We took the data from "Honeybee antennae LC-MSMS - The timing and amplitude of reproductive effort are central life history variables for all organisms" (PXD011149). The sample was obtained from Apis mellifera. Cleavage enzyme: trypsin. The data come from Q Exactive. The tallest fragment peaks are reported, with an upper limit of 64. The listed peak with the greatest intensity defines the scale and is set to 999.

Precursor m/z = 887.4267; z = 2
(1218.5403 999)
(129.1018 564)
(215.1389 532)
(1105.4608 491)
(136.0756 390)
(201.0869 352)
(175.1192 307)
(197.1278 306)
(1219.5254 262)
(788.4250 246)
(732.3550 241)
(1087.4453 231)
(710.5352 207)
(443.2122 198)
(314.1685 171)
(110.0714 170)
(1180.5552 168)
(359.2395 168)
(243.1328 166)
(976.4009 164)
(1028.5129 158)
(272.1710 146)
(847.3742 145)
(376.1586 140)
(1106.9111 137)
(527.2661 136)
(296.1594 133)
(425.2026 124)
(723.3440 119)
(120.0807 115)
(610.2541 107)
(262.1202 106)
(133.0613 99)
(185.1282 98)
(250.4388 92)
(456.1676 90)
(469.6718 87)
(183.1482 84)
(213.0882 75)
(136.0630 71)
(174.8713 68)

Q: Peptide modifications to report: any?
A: Negative.

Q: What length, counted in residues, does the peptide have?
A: 15 residues.

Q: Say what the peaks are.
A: y10 1218.5403; a2 215.1389; y9 1105.4608; internal AE 201.0869; y1 175.1192; y6 732.3550; y9-H2O 1087.4453; b4 443.2122; b3 314.1685; y3 359.2395; b2 243.1328; y7 847.3742; b3-H2O 296.1594; b4-H2O 425.2026; internal IA 185.1282

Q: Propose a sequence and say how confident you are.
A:
* EIAEILEEDEEDALR 99%

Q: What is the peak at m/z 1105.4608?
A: m/z 1105.4608 = y9; the last 9 residues (EEDEEDALR), charge 1+.

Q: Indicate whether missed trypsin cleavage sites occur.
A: There are none.

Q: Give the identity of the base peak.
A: The peak at m/z 1218.5403 is assigned to y10, which represents the last 10 residues (LEEDEEDALR), charge 1+.

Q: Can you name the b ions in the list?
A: b2, b3 and b4.